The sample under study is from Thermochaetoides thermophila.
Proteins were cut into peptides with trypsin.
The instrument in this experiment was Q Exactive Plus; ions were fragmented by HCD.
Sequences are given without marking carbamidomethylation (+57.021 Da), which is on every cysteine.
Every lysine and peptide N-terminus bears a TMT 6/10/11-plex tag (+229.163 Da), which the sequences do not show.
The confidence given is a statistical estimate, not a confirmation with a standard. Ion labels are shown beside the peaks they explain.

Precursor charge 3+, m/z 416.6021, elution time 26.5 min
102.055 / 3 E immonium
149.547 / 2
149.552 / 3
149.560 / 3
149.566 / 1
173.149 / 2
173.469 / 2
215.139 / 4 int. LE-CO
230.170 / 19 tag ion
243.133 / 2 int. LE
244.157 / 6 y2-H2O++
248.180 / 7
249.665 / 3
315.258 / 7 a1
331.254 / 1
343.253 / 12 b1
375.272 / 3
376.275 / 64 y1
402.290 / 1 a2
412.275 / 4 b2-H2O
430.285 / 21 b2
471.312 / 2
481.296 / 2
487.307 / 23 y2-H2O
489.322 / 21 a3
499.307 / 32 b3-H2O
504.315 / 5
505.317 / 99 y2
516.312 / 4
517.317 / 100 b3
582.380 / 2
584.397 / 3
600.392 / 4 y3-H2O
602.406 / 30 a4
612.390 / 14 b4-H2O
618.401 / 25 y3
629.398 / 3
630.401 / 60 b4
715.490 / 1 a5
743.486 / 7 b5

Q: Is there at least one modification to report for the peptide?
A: No modification to report.

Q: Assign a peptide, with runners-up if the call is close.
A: ISSLLEK
Conf.: 99%

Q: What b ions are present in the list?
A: b1, b2, b3, b4 and b5.

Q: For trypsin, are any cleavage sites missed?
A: Missed sites: 0.